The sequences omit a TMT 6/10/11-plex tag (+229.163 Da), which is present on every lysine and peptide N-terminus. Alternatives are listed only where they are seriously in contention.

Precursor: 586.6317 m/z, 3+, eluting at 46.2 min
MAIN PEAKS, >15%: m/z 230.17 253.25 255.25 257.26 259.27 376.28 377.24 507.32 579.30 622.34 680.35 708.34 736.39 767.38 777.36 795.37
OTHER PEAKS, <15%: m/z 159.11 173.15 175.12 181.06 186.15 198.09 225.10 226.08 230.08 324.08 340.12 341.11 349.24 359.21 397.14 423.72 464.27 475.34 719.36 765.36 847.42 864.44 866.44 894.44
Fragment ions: y1 +K = 376.28; y2 +M = 507.32; y3 +D = 622.34; y4 +N = 736.39; y5 +Q = 864.44; b1 +F = 377.24; b2 +S = 464.27; b3 +D = 579.30; b4 +E = 708.34; b5 +S = 795.37; b6 +V = 894.44; y4-NH3 = 719.36; y5-NH3 = 847.42; y5-H2O(2+) = 423.72; b5-H2O = 777.36; a1 = 349.24; a4 = 680.35; a5 = 767.38; a6 = 866.44; int. ND = 230.08; whole tag = 230.17
Assignment: FSDESVQNDMK (near certain, 99%)
Modified residues: only the fixed ones
Elemental formula: C69[13C]8H122N16[15N]2O26S
Precursor mass error: +1.4 ppm
Share of listed intensity explained: 68%
Cleavages seen: 10 of 10
Stretches of unproven order: none

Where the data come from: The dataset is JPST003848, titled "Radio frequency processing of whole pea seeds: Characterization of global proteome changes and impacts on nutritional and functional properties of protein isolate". In terms of species, the sample is from Lathyrus oleraceus subsp. oleraceus. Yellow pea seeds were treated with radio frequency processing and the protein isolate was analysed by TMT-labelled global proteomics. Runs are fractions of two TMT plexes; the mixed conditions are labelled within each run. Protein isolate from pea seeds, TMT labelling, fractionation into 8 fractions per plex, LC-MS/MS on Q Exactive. The digesting enzyme was trypsin. Mass spectrometer: Q Exactive.